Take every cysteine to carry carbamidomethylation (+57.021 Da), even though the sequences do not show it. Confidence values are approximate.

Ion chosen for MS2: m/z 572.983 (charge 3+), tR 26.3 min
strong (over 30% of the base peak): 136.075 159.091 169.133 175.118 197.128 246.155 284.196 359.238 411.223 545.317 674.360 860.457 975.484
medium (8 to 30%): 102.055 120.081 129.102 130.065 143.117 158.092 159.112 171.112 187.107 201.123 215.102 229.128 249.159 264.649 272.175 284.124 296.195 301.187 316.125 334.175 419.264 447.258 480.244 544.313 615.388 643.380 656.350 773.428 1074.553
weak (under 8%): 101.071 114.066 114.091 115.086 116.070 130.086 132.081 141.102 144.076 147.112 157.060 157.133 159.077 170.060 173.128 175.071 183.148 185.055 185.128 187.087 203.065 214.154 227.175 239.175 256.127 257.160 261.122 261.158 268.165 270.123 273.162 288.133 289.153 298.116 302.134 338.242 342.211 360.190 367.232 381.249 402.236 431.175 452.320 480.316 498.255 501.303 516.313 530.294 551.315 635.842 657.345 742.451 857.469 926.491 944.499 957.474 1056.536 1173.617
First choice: LGLYPVVDSVEWIAR (firm)
Mods: none | Share of listed intensity explained: 79% | Bond coverage: 13 of 14 | Neutral mass: 1715.927 Da
Peak identities: 102.055: E immonium, 136.075: Y immonium, 143.117: a2, 157.133: int. IA-CO, 158.092: y1-NH3, 159.091: W immonium, 159.112: int. SV-CO, 169.133: int. PV-CO, 171.112: b2, 175.071: int. DS-CO, 175.118: y1, 185.055: int. DS-H2O, 185.128: int. IA, 187.107: int. SV, 197.128: int. PV, 203.065: int. DS, 215.102: int. VD, 229.128: y2-NH3, 246.155: y2, 261.122: int. YP, 264.649: y4-NH3^2+, 273.162: y4^2+, 284.124: int. VDS-H2O, 284.196: b3, 296.195: int. PVV, 302.134: int. VDS, 334.175: int. GLY, 342.211: y3-NH3, 359.238: y3, 360.190: int. YPV, 411.223: int. PVVD, 419.264: a4, 431.175: int. DSVE, 447.258: b4, 498.255: int. PVVDS, 516.313: a5, 544.313: b5, 545.317: y4, 615.388: a6, 635.842: y11^2+, 643.380: b6, 656.350: y5-H2O, 674.360: y5, 742.451: b7, 773.428: y6, 857.469: b8, 860.457: y7, 926.491: b9-H2O, 944.499: b9, 957.474: y8-H2O, 975.484: y8, 1056.536: y9-H2O, 1074.553: y9, 1173.617: y10

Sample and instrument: Proteins were digested with trypsin. Instrument: Q Exactive HF (fragmentation by HCD).